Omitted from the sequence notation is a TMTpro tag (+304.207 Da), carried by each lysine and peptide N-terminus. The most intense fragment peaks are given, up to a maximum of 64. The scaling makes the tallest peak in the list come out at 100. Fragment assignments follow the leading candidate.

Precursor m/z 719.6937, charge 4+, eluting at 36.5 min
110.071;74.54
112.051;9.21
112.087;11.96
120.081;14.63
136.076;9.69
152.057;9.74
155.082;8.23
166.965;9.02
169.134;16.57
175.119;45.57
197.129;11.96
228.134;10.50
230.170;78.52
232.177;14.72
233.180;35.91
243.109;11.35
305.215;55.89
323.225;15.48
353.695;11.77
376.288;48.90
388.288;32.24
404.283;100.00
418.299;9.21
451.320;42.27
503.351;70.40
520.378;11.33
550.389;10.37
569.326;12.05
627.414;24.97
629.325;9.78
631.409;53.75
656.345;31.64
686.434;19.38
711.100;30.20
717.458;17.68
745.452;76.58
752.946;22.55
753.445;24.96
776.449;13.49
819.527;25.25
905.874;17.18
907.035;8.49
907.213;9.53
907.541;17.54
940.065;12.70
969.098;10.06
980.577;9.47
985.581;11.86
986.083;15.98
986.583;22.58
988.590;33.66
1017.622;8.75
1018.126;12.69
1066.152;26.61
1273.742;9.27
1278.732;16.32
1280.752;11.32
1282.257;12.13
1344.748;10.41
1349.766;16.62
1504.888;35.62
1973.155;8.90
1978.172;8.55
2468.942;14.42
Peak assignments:
  451.32 y1 +K
  550.39 y2 +V
  819.53 y5 +PTA
  1504.89 y11
  752.95 y11++
  969.10 y12++ +K
  1017.62 y13++ +P
  1066.15 y14++ +P
  711.10 y14+++
  404.28 b1 +V
  503.35 b2 +V
  631.41 b3 +Q
  745.45 b4 +N
  686.43 b7++ +PPK
  376.29 a1
  717.46 a4
  627.41 internal PPK
  112.09 immonium R-NH3
  305.22 tag ion
  753.45 y11++ M+1
  1018.13 y13++ M+1
Possible identities:
#1 VVQNPPKPVMTTRPTAVK | 99%
Modified residues: only the fixed ones
Formula: C111[13C]21H226N28[15N]6O33S
Mass error: +5.5 ppm
Matched intensity: 48%
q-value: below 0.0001
Protein: Formin-binding protein 4 (FNBP4, Q8N3X1)
Stretches of unproven order: P8-R13, P14-A16

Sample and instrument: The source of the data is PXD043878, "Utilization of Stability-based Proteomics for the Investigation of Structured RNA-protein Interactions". Sample: Homo sapiens. The peptides result from digestion with trypsin. Acquired on Orbitrap Exploris 480 with HCD.